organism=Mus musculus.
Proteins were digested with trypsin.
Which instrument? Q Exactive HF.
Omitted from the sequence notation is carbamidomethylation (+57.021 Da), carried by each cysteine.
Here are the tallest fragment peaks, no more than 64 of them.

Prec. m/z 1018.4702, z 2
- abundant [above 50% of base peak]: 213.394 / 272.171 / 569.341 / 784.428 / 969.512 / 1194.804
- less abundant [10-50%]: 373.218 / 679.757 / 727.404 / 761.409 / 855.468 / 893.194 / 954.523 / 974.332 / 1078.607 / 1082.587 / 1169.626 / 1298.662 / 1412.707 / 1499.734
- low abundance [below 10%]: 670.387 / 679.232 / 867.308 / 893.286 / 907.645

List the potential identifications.
TSSTCSNESLNAGGTPVTPR
Chance of being right: 0.99

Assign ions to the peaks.
- 272.17: y2
- 373.22: y3
- 569.34: y5
- 670.39: y6
- 727.40: y7
- 784.43: y8
- 855.47: y9
- 969.51: y10
- 1082.59: y11
- 1169.63: y12
- 1298.66: y13
- 1412.71: y14
- 1499.73: y15
- 867.31: b8

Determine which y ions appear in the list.
y2, y3, y5, y6, y7, y8, y9, y10, y11, y12, y13, y14 and y15.

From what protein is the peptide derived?
TBC1 domain family member 4 (Tbc1d4, Q8BYJ6), residues 756 to 775.

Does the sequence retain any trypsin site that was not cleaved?
None were missed.

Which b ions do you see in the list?
b8.